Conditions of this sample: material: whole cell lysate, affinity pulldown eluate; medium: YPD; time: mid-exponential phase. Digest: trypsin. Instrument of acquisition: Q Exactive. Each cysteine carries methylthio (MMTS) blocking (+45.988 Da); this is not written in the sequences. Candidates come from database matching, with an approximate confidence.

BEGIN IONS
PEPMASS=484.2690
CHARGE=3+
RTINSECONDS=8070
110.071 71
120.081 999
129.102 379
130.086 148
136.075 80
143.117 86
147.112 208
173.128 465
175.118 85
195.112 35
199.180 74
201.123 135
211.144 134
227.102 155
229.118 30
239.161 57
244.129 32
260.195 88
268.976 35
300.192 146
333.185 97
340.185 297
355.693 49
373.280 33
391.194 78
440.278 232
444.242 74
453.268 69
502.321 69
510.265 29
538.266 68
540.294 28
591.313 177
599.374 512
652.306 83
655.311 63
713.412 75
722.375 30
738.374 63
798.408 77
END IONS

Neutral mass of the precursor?
Take the m/z, subtract 1.00728, multiply what remains by 3, and you get 1449.785 Da.

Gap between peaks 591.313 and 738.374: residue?
The gap amounts to 147.061; the matching residue is phenylalanine (F) at residue mass 147.068.

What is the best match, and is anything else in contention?
SIKDFFNPELIK
Conf.: 99%

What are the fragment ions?
120.081: immonium F
129.102: y1-H2O+
130.086: y1-NH3+
147.112: y1+
173.128: a2+
201.123: b2+
227.102: int PE
244.129: int KD
260.195: y2+
300.192: y5++
340.185: int PEL
373.280: y3+
391.194: int KDF
444.242: b4+
453.268: int PELI
502.321: y4+
538.266: int KDFF
591.313: b5+
599.374: y5+
713.412: y6+
738.374: b6+

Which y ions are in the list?
y1, y2, y3, y4, y5 and y6.

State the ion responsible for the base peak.
The identity of the m/z 120.081 peak is immonium F: the immonium ion of phenylalanine.

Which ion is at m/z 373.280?
Identity of m/z 373.280: y3+ - the last 3 residues (LIK), charge 1+.

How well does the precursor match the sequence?
The error is -1.1 ppm, given a calculated m/z of 484.2695.